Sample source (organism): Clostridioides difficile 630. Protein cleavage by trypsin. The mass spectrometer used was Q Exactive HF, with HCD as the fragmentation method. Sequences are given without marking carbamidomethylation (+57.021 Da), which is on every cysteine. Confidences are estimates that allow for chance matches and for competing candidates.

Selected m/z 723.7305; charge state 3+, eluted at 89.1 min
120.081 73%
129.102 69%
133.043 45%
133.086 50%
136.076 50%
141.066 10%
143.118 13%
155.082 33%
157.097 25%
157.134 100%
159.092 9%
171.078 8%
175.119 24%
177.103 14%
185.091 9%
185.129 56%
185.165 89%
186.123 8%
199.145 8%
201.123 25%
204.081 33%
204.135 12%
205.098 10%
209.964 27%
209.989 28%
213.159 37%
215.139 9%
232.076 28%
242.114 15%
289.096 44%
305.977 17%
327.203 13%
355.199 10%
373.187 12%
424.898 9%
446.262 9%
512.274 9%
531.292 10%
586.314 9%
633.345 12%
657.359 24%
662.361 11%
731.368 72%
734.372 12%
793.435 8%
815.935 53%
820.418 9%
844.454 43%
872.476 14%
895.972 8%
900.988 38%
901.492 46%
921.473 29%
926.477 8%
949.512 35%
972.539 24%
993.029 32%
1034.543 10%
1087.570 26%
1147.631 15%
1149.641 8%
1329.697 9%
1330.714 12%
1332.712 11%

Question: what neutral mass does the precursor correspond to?
Take the m/z, subtract 1.00728, multiply what remains by 3, and you get 2168.170 Da.

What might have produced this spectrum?
AISPGISTLELDKIAEENIR, probability 99%

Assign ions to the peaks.
a2 at 157.13, y1 at 175.12, b2 at 185.13, internal SPG at 242.11, internal ISPG at 355.20, y4 at 531.29, y17 3+ at 633.35, y6 at 731.37, y14 2+ at 815.94, y7 at 844.45, y15 2+ at 872.48, y16 2+ at 900.99, y16 2+ M+1 at 901.49, y17 2+ at 949.51, y8 at 972.54, y18 2+ at 993.03, y9 at 1087.57, y11 at 1329.70